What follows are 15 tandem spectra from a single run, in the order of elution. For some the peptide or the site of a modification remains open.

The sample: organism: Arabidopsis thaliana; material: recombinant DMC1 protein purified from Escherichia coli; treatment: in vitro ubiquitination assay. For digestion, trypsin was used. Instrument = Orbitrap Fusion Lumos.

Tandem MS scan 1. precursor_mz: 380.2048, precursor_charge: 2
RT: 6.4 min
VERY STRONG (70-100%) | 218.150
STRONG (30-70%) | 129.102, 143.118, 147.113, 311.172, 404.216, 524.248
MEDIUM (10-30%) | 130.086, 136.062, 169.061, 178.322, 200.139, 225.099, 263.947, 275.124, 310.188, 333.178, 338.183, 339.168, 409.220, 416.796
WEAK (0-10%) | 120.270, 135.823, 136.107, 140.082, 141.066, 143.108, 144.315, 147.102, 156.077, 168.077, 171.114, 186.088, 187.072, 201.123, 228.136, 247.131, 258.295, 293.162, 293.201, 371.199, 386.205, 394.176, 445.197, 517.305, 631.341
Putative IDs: {"QGGIADAK": "very high, 99%"}
PTMs: none
Explained intensity: 71%
Precursor neutral mass: 758.395 Da
Stretches of unproven order: none
Assignments: y1-18 at 129.10, y1-17 at 130.09, internal-GI-28 at 143.12, y1 at 147.11, b2-18 at 168.08, b2-17 at 169.06, internal-GI at 171.11, b2 at 186.09, internal-AD at 187.07, y2-18 at 200.14, y2-17 at 201.12, y2 at 218.15, b3-18 at 225.10, internal-GGI at 228.14, y3 at 333.18, b4-18 at 338.18, b4-17 at 339.17, precursor-18^2+ at 371.20, y4-18 at 386.21, y4 at 404.22, b5-18 at 409.22, y5 at 517.31, b6-18 at 524.25, y7 at 631.34

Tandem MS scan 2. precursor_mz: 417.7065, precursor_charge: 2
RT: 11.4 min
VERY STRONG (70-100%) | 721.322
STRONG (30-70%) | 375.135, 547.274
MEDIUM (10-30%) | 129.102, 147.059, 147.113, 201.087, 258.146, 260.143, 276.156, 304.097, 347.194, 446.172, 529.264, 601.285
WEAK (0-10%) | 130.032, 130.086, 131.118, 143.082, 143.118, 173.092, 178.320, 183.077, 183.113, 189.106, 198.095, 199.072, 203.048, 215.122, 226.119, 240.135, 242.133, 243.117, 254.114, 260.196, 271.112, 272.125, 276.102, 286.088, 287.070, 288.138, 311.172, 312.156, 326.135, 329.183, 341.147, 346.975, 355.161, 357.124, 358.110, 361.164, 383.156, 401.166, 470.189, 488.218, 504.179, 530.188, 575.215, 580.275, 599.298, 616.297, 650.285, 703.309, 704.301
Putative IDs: {"IC(pam)EAAEK": "very high, 98%"}
PTMs: propionamide on C2
Explained intensity: 76%
Precursor neutral mass: 833.398 Da
Stretches of unproven order: E3-A4
Assignments: y1-18 at 129.10, y1-17 at 130.09, internal-AA at 143.08, y1 at 147.11, internal-EA-28 at 173.09, internal-EA-18 at 183.08, internal-EA at 201.09, internal-EAA-18 at 254.11, y2-18 at 258.15, a2 at 260.14, internal-EAA at 272.13, internal-C(pam)E-28 at 276.10, y2 at 276.16, internal-C(pam)E-18 at 286.09, b2 at 288.14, internal-C(pam)E at 304.10, y3-18 at 329.18, y3 at 347.19, internal-C(pam)EA-18 at 357.12, y6^2+ at 361.16, internal-C(pam)EA at 375.14, internal-EAAE at 401.17, internal-C(pam)EAA at 446.17, b4 at 488.22, y5-18 at 529.26, y5 at 547.27, y6-18 at 703.31, y6-17 at 704.30, y6 at 721.32

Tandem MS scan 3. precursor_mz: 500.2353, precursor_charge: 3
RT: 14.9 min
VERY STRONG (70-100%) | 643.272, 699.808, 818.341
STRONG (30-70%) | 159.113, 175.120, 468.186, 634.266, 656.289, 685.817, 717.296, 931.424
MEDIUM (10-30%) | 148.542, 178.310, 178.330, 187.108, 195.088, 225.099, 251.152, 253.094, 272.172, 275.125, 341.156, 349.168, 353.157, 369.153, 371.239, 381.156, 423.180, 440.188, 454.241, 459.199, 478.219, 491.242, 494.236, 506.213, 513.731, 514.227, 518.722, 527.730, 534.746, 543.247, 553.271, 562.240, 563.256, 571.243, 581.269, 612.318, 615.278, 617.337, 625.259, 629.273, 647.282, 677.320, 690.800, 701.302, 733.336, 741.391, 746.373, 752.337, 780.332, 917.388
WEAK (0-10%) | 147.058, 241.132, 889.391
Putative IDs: {"VSGEGHITC(pam)GHC(pam)R selected as M+1": "high, 90%"}
PTMs: propionamide on C9 and propionamide on C12
Explained intensity: 39%
Precursor neutral mass: 1497.684 Da (M+1 peak)
Stretches of unproven order: G3-E4, G10-H11
Assignments: a2 at 159.11, y1 at 175.12, b2 at 187.11, b6-18^2+ at 275.13, y2 at 349.17, internal-GEGH at 381.16, b9^2+ at 478.22, y8^2+ at 534.75, y4 at 543.25, y9^2+ at 563.26, y11-18^2+ at 647.28, y11^2+ at 656.29, y12-18^2+ at 690.80, y12^2+ at 699.81, y5 at 717.30, y6 at 818.34, y7 at 931.42

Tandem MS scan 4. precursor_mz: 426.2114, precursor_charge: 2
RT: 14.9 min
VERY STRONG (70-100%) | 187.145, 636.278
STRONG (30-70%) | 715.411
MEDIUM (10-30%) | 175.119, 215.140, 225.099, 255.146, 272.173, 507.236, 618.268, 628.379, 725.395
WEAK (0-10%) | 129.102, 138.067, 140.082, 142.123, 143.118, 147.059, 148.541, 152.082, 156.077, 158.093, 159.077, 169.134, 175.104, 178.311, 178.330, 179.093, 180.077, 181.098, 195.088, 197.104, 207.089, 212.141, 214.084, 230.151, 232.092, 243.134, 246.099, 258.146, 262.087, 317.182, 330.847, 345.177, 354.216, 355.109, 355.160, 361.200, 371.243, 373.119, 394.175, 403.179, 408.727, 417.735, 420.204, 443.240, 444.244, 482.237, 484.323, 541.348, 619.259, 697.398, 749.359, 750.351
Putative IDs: {"TLESC(pam)AR selected as M+1": "very high, 99%"}
PTMs: propionamide on C5
Explained intensity: 44%
Precursor neutral mass: 850.408 Da (M+1 peak)
Stretches of unproven order: C5-A6
Assignments: y1-17 at 158.09, y1 at 175.12, a2 at 187.15, b2 at 215.14, internal-LE at 243.13, internal-SC(pam) at 262.09, y3-17 at 403.18, y3 at 420.20, y4 at 507.24, y5-18 at 618.27, y5 at 636.28, y6 at 749.36

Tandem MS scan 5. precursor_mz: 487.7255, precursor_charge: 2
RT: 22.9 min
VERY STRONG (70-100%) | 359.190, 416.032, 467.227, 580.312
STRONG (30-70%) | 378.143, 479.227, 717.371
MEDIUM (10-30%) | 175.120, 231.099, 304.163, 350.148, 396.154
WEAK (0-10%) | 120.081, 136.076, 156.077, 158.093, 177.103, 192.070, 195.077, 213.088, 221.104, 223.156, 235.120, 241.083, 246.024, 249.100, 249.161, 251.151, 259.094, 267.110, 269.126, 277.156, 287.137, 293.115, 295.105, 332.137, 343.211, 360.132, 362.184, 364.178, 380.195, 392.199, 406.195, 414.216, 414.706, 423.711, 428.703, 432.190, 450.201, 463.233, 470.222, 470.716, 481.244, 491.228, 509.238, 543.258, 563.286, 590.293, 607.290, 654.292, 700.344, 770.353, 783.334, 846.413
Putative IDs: {"GFYSQC(pam)AK": "very low, 30%", "MMMLYER selected as M+1": "very low, 15%"}
Precursor neutral mass: 973.436 Da
Assignments, assuming the first: immonium F at 120.08, immonium Y at 136.08, a2 at 177.10, b3-18 at 350.15, y3 at 392.20, y7-18^2+ at 450.20, y5 at 607.29, y6 at 770.35

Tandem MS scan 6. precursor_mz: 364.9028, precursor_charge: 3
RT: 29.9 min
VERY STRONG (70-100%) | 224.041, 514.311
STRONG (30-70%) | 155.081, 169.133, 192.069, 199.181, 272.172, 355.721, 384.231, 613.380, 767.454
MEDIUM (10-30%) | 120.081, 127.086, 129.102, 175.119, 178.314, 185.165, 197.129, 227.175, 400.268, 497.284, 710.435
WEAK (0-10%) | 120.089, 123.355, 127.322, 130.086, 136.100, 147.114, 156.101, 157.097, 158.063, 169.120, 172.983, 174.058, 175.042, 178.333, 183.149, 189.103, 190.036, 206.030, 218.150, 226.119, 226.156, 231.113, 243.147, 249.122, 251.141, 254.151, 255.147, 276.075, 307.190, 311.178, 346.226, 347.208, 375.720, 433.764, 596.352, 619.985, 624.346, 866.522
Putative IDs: {"LIVGPVNKPR": "very high, 99%"}
PTMs: none
Explained intensity: 69%
Precursor neutral mass: 1091.687 Da
Stretches of unproven order: none
Assignments: internal-GP-28 at 127.09, internal-VG-28 at 129.10, internal-GP at 155.08, internal-VG at 157.10, internal-PV-28 at 169.13, y1 at 175.12, internal-PV at 197.13, a2 at 199.18, internal-KP at 226.16, b2 at 227.18, internal-NK at 243.15, internal-VGP at 254.15, y2-17 at 255.15, y2 at 272.17, y5^2+ at 307.19, y6-17^2+ at 347.21, y6^2+ at 355.72, y7-17^2+ at 375.72, y7^2+ at 384.23, y3 at 400.27, y8^2+ at 433.76, y4-17 at 497.28, y4 at 514.31, y5-17 at 596.35, y5 at 613.38, y6 at 710.44, y7 at 767.45, y8 at 866.52

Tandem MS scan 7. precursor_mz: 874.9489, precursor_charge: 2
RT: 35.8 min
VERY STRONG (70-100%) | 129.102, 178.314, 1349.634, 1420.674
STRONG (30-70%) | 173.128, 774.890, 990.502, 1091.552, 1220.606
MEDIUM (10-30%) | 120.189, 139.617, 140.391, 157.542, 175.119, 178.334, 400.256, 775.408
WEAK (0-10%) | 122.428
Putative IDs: {"SLKAEETSQMQLVER": "very high, 99%"}
PTMs: none
Explained intensity: 60%
Precursor neutral mass: 1747.883 Da
Stretches of unproven order: S1-L2, S8-Q9, M10-E14
Assignments: a2 at 173.13, y1 at 175.12, b4 at 400.26, y13^2+ at 774.89, y6 at 775.41, y8 at 990.50, y9 at 1091.55, y10 at 1220.61, y11 at 1349.63, y12 at 1420.67

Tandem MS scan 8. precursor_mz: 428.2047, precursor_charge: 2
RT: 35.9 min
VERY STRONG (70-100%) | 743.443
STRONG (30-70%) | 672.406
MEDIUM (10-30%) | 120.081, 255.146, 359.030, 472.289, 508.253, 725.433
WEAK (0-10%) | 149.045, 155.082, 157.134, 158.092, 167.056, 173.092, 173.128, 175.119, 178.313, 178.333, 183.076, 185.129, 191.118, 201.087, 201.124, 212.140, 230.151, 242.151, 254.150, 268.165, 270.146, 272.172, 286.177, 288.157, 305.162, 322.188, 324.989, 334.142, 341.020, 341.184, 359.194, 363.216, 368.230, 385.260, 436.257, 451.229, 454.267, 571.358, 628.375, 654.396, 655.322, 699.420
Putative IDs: {"EAFGEFR": "very high, 99%"}
PTMs: none
Explained intensity: 19%
Precursor neutral mass: 854.395 Da
Stretches of unproven order: E1-A2
Assignments: immonium F at 120.08, y1-17 at 158.09, a2 at 173.09, y1 at 175.12, b2-18 at 183.08, b2 at 201.09, y2-17 at 305.16, y2 at 322.19, y3 at 451.23, y4 at 508.25, y5 at 655.32

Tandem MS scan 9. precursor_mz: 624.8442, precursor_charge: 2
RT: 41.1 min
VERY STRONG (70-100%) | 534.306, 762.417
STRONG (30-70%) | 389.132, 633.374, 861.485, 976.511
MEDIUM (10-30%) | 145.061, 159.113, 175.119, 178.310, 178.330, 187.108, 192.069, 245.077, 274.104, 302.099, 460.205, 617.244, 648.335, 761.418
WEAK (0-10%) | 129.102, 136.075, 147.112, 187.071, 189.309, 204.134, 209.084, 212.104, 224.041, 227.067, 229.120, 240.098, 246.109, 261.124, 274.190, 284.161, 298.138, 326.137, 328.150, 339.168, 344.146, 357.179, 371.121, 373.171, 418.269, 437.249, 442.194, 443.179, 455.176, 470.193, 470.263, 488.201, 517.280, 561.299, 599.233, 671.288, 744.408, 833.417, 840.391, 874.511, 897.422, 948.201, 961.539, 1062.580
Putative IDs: {"SVTSLISASAQGK": "high, 90%"}
PTMs: none
Explained intensity: 15%
Precursor neutral mass: 1247.674 Da
Stretches of unproven order: S1-V2, A8-Q11
Assignments: y1-18 at 129.10, y1 at 147.11, a2 at 159.11, b2 at 187.11, y2 at 204.13, b4-18 at 357.18, b5-18 at 470.26, y6 at 561.30, y7 at 648.34, y8 at 761.42, y9 at 874.51, y10 at 961.54, y11 at 1062.58

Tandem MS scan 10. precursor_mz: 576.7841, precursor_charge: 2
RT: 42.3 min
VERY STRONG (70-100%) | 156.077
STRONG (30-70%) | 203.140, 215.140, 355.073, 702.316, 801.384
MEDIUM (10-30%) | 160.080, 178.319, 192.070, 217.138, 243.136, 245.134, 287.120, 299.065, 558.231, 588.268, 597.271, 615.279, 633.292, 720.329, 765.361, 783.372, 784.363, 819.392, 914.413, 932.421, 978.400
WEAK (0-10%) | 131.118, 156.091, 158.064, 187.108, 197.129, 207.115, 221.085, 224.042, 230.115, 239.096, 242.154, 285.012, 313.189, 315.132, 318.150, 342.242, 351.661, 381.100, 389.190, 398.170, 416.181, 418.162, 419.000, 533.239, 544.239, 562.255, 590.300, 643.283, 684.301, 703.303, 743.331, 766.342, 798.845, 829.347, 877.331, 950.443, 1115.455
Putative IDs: {"SGSTTQASVMLA": "high, 90%"}
PTMs: none
Explained intensity: 29%
Precursor neutral mass: 1151.554 Da
Stretches of unproven order: S1-Q6, L11-A12
Assignments: y2 at 203.14, b4-18 at 315.13, internal-SVM at 318.15, internal-ASVM at 389.19, b5-18 at 416.18, b6-18 at 544.24, b6 at 562.26, b7-18 at 615.28, b7 at 633.29, b8-18 at 702.32, b8-17 at 703.30, b8 at 720.33, b9-18 at 801.38, b9 at 819.39, b10-18 at 932.42, b10 at 950.44

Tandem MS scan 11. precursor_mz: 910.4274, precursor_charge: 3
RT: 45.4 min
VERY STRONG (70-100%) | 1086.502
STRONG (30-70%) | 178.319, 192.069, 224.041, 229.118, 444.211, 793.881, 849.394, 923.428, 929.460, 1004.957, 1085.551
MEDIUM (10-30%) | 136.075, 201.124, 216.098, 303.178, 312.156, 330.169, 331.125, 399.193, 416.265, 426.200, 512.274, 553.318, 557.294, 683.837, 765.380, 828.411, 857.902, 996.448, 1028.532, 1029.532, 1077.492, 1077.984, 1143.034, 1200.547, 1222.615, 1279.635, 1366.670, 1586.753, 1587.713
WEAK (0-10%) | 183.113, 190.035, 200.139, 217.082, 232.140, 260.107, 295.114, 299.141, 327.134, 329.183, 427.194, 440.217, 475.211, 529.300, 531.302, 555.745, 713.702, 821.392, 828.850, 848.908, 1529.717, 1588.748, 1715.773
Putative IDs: {"LDTNIYYMQGYSGHGVTC(pam)THLAGR selected as M+1": "very high, 99%"}
PTMs: propionamide on C18
Explained intensity: 76%
Precursor neutral mass: 2728.260 Da (M+1 peak)
Stretches of unproven order: L1-D2, C18-T19, G23-R24
Assignments: immonium Y at 136.08, a2 at 201.12, internal-TN at 216.10, internal-DT at 217.08, b2 at 229.12, y2 at 232.14, internal-MQ at 260.11, internal-YM at 295.11, internal-YY-28 at 299.14, y3 at 303.18, b3-18 at 312.16, internal-YY at 327.13, internal-TNI at 329.18, b3 at 330.17, internal-DTN at 331.13, y4 at 416.27, b4-18 at 426.20, internal-IYY at 440.22, b4 at 444.21, a5 at 529.30, y5 at 553.32, b5 at 557.29, y13^2+ at 683.84, y14^2+ at 765.38, y15^2+ at 793.88, y7 at 828.41, y16-18^2+ at 848.91, y16-17^2+ at 849.39, y16^2+ at 857.90, y17^2+ at 923.43, y8 at 929.46, b8-18 at 996.45, y18^2+ at 1004.96, y9 at 1028.53, y9 iso1 at 1029.53, y19-18^2+ at 1077.49, y19-17^2+ at 1077.98, y10 at 1085.55, y19^2+ at 1086.50, y20^2+ at 1143.03, y11 at 1222.62, y12 at 1279.64, y13 at 1366.67, y14 at 1529.72, y15 at 1586.75

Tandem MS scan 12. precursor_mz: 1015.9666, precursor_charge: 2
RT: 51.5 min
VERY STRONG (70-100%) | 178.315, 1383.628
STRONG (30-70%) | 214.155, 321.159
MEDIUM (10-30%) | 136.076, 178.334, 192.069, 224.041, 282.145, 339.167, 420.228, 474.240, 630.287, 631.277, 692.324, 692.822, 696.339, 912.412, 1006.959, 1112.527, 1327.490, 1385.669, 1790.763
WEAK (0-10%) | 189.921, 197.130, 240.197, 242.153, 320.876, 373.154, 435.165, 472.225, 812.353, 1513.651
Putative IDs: {"QIGGYEPC(pam)TVTDFEVC(pam)K": "high, 90%"}
PTMs: propionamide on C8 and propionamide on C16
Explained intensity: 64%
Precursor neutral mass: 2029.919 Da
Stretches of unproven order: Q1-I2, G3-E6, P7-C8, T9-V10, T11-D12, F13-E14, C16-K17
Assignments: immonium Y at 136.08, a2 at 214.16, b2 at 242.15, b3-17 at 282.15, y2 at 321.16, b4-17 at 339.17, internal-PC(pam)T at 373.15, y3 at 420.23, internal-PC(pam)TV at 472.23, b6-18 at 630.29, b6-17 at 631.28, y11^2+ at 692.32, y11^2+ iso1 at 692.82, y5 at 696.34, y7 at 912.41, precursor-18^2+ at 1006.96, y9 at 1112.53, y11 at 1383.63

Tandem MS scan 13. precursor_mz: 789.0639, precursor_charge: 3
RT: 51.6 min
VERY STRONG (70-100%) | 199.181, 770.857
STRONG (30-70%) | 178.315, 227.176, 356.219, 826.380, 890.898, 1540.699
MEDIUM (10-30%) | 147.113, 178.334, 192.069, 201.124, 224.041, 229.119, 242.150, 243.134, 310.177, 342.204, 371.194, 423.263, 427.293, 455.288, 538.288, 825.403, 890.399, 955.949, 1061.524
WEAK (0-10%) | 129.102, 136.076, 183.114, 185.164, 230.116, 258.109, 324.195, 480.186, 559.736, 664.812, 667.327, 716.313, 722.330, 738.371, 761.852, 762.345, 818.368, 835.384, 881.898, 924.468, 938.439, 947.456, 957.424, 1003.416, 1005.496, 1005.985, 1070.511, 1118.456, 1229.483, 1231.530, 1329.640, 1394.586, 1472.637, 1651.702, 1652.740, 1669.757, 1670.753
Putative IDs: {"ILEVLQEPDNH(ox)HVSAEDLYK": "moderate, 70%"}
Precursor neutral mass: 2364.170 Da
Assignments: y1-18 at 129.10, immonium Y at 136.08, y1 at 147.11, a2 at 199.18, internal-EV-28 at 201.12, b2 at 227.18, internal-EV at 229.12, internal-LQ at 242.15, internal-LE at 243.13, internal-QE at 258.11, y2 at 310.18, internal-LEV-18 at 324.20, internal-LEV at 342.20, b3 at 356.22, internal-LQE at 371.19, y3 at 423.26, a4 at 427.29, b4 at 455.29, internal-PDNH(ox) at 480.19, y4 at 538.29, y11^2+ at 664.81, y5 at 667.33, internal-PDNH(ox)HV at 716.31, y12^2+ at 722.33, y6 at 738.37, y13-18^2+ at 761.85, y13-17^2+ at 762.35, y13^2+ at 770.86, y7 at 825.40, y14-18^2+ at 826.38, y14^2+ at 835.38, y15-18^2+ at 890.40, y15-17^2+ at 890.90, y8 at 924.47, y16^2+ at 955.95, y17^2+ at 1005.50, y9 at 1061.52, y13 at 1540.70, y14-17 at 1652.74, y14 at 1669.76, y14 iso1 at 1670.75

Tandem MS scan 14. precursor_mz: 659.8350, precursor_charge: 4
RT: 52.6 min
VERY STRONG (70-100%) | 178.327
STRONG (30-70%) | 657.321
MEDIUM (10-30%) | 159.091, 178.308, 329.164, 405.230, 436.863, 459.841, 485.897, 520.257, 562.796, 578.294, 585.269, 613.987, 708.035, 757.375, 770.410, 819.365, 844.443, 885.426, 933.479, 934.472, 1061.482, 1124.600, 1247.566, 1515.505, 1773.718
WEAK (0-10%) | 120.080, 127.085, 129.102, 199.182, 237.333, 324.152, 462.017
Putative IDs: {"RTPDDSFLEWHKPASVLHN(deam)MVR": "high, 90%"}
PTMs: deamidation on N19
Explained intensity: 41%
Precursor neutral mass: 2635.311 Da
Stretches of unproven order: R1-D5, S6-F7, L8-E9, H11-K12, P13-V16, M20-R22
Assignments: immonium F at 120.08, immonium W at 159.09, y5^2+ at 329.16, y3 at 405.23, y4 at 520.26, y10^2+ at 562.80, b5 at 585.27, y5 at 657.32, y6 at 770.41, b7 at 819.37, y14-17^2+ at 844.44, b9 at 1061.48, y10 at 1124.60, b10 at 1247.57

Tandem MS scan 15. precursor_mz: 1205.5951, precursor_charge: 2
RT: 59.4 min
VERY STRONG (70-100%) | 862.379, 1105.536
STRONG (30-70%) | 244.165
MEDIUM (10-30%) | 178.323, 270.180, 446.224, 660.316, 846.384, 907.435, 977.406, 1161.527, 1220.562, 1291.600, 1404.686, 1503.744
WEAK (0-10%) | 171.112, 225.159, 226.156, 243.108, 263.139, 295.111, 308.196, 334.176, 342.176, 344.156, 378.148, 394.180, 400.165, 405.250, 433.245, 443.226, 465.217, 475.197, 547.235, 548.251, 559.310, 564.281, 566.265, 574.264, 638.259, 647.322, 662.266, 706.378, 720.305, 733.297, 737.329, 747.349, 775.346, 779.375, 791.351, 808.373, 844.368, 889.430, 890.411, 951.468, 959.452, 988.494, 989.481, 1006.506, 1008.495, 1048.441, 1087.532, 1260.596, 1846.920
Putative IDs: {"VAVYMTNQVIADPGGGMFISDPK": "very high, 99%"}
PTMs: none
Explained intensity: 64%
Precursor neutral mass: 2409.176 Da
Stretches of unproven order: V1-A2, T6-N7, G15-M17, S20-D21, P22-K23
Assignments: b2 at 171.11, y2-18 at 226.16, internal-NQ at 243.11, y2 at 244.17, internal-VY at 263.14, b3 at 270.18, internal-YM at 295.11, internal-AVY at 334.18, internal-NQV at 342.18, internal-TNQ at 344.16, internal-VYM at 394.18, internal-PGGGM at 400.17, a4 at 405.25, b4 at 433.25, internal-TNQV at 443.23, y4 at 446.22, internal-AVYM at 465.22, internal-MTNQ at 475.20, internal-PGGGMF at 547.24, y5 at 559.31, b5 at 564.28, b6-18 at 647.32, y6 at 706.38, b7 at 779.38, b8-18 at 889.43, b8-17 at 890.41, b8 at 907.44, y9 at 951.47, b9-18 at 988.49, y19^2+ at 989.48, b9 at 1006.51, y10 at 1008.50, y11-18 at 1087.53, y11 at 1105.54, y12 at 1220.56, y13 at 1291.60, y14 at 1404.69, y15 at 1503.74, y18 at 1846.92